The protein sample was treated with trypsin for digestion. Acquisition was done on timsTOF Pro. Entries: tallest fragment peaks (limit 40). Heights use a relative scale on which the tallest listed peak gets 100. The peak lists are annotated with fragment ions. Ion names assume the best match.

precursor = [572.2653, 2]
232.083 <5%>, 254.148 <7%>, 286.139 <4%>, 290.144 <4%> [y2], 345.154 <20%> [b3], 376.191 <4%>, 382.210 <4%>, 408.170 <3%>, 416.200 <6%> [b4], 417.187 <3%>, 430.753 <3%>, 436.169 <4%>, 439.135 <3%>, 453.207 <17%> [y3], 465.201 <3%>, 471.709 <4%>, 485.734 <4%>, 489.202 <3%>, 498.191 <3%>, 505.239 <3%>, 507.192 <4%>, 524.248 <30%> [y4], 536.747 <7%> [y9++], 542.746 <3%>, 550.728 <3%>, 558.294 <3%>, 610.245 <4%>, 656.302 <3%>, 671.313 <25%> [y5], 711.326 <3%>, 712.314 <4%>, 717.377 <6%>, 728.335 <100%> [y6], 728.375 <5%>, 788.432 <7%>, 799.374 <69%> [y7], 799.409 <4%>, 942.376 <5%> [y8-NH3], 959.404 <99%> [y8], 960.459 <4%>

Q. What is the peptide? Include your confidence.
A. AIC(+57.02)AGFAYDR 99%

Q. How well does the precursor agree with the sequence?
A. Error in ppm: -1.6 (calculated m/z 572.2662).

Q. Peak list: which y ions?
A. y2, y3, y4, y5, y6, y7, y8 and y9.

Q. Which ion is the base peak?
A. The peak at m/z 728.335 belongs to y6, i.e. the last 6 residues (GFAYDR), charge 1+.